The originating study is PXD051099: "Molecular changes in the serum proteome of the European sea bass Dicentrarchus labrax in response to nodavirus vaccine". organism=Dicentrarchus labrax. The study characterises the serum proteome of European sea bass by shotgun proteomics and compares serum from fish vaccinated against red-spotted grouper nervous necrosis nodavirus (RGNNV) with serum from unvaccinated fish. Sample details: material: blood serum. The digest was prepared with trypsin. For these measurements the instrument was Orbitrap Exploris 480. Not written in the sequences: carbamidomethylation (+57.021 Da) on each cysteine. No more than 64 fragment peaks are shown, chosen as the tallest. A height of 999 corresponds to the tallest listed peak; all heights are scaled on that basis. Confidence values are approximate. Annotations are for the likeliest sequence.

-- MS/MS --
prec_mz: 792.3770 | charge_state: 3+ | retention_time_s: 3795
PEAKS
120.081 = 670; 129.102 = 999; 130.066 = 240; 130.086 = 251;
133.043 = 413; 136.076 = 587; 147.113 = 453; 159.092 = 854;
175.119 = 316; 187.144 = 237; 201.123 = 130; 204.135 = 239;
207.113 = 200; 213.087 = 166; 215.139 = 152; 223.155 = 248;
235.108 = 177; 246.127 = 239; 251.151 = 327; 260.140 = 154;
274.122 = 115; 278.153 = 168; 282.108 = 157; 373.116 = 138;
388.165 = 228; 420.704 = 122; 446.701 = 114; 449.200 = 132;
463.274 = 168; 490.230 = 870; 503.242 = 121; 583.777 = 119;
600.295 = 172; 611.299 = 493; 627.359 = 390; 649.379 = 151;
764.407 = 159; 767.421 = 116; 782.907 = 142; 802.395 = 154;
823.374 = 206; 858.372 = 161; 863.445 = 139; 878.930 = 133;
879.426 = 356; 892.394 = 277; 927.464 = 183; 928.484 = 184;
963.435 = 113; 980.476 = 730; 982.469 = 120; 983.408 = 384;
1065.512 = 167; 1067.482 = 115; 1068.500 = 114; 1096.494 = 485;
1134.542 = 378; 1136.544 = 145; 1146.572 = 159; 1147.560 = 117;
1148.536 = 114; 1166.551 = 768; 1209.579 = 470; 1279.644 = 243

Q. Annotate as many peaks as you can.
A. 147.113 [y1] | 204.135 [y2] | 463.274 [y4] | 649.379 [y6] | 764.407 [y7] | 879.426 [y8] | 980.476 [y9] | 1166.551 [y10] | 583.777 [y10++] | 1279.644 [y11] | 251.151 [b2] | 611.299 [b5] | 823.374 [b7] | 983.408 [b8] | 1096.494 [b9] | 1209.579 [b10] | 129.102 [y1-H2O] | 130.086 [y1-NH3] | 1148.536 [y10-H2O] | 223.155 [a2] | 1068.500 [a9] | 201.123 [internal VT] | 213.087 [internal PD] | 246.127 [internal CL-CO] | 274.122 [internal CL] | 373.116 [internal CPD] | 133.043 [Imm-C(cam)] | 159.092 [Imm-W]

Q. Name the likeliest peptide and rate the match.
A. HLVTCPDCLLWTDDSVMKGK (0.99)

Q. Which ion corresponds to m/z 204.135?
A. m/z 204.135, ion y2, the last 2 residues (GK), charge 1+.

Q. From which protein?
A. Apolipoprotein M (A0A8P4KDX2), residues 105 to 124.

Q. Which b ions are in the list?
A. b2, b5, b7, b8, b9 and b10.

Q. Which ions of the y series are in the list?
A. y1, y2, y4, y6, y7, y8, y9, y10 and y11.